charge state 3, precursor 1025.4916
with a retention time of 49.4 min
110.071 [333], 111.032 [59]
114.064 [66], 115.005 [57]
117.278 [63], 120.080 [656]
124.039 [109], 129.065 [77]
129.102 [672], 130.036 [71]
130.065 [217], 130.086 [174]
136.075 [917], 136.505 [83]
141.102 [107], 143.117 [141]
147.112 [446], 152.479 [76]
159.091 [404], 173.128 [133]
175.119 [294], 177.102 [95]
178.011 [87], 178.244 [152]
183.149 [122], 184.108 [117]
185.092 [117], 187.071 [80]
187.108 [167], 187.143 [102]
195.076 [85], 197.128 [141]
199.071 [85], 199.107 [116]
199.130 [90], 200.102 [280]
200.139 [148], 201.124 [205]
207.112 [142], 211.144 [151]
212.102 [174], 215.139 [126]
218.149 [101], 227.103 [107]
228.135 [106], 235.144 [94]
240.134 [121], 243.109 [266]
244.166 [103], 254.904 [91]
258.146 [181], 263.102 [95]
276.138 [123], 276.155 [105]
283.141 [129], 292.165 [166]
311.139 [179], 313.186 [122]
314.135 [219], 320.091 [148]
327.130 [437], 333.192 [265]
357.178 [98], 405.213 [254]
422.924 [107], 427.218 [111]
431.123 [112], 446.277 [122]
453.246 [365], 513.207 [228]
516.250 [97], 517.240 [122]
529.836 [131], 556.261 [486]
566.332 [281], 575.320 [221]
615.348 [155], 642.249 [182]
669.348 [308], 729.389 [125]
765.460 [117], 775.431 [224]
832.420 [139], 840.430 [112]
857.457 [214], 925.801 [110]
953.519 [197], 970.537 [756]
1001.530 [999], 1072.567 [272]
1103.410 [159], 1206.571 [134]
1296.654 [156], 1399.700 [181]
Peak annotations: 147.112 y1 +K | 333.192 y2 +W | 446.277 y3 +I | 575.320 y4 +E | 775.431 y6 +SL | 1001.530 y8 +PE | 1072.567 y9 +A | 258.146 b2 +KE | 405.213 b3 +F | 615.348 b5 +PI | 729.389 b6 +N | 857.457 b7 +Q | 970.537 b8 +I | 1296.654 b11 +PND | 129.102 y1-H2O | 130.086 y1-NH3 | 240.134 b2-H2O | 840.430 b7-NH3 | 953.519 b8-NH3 | 314.135 PES internal | 320.091 GM[Oxidation]D internal | 327.130 PND internal | 427.218 PESL internal | 453.246 PINQ internal | 513.207 PNDW internal | 556.261 PESLE internal | 566.332 PINQI internal | 642.249 PNDWE internal | 669.348 PESLEI internal | 120.080 imm(F) | 159.091 imm(W)
Interpretation: KEFPINQIPNDWEGM[Oxidation]DAAPESLEIWK with an M+1 precursor
Certainty: probable
Elemental formula: C139H205N33O44S; Theoretical neutral mass: 3072.4539 Da; Backbone bonds with an ion: 14 of 25; Neutral mass: 3073.453 Da (M+1 peak); Order not shown by the fragments: K1-E2, P4-I5, P9-D11, W12-A17, P19-E20, S21-L22

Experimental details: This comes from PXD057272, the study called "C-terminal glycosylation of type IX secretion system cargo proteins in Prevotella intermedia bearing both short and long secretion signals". The sample analysed here came from Prevotella intermedia ATCC 25611 = DSM 20706. Experimental condition: strain: ATCC 25611; medium: brain-heart infusion and tryptic soy broth with hemin, vitamin K and cysteine; time: 24 h growth. For digestion, trypsin was used. Measured on Orbitrap Fusion Lumos.